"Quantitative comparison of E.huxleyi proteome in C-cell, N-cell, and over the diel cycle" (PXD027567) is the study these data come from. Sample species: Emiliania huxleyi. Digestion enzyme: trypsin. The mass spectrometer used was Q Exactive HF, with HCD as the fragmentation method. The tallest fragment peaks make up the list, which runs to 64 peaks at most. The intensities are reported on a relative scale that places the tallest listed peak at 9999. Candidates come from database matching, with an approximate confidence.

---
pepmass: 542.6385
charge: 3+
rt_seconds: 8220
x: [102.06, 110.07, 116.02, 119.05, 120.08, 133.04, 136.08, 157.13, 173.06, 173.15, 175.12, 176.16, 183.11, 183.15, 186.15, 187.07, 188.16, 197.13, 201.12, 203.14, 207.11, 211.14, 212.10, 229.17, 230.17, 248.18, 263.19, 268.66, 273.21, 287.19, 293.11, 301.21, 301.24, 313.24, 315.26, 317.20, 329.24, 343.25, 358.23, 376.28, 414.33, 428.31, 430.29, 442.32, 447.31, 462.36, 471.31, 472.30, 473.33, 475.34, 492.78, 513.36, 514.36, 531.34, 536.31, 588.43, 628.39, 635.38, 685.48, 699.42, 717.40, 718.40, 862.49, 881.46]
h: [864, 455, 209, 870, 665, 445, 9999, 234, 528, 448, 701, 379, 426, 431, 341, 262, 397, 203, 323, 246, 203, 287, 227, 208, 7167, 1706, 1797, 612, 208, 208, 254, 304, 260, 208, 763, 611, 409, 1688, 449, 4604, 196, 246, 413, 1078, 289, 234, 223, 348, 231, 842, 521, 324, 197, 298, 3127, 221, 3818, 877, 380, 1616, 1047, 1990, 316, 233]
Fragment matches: 376.28 = y1 +K[TMT6plex], 536.31 = y2 +C[Carbamidomethyl], 268.66 = y2 2+, 635.38 = y3 +V, 343.25 = b1 +[TMT6plex]-L, 442.32 = b2 +V, 513.36 = b3 +A, 628.39 = b4 +D, 699.42 = b5 +A, 862.49 = b6 +Y, 315.26 = a1, 414.33 = a2, 187.07 = int(AD), 293.11 = int(YE), 102.06 = immonium E, 133.04 = immonium C(cam), 136.08 = immonium Y, 230.17 = whole tag
Peptide: [TMT6plex]-LVADAYEVC[Carbamidomethyl]K[TMT6plex]
Estimated confidence: 99%
Next best: none close
Bonds covered: 9 of 9; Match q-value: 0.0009; From protein: ATP-dependent metalloprotease FtsH (EMIHUDRAFT_416950, R1BCR3); Residues: 606-615; Organism: Emiliania huxleyi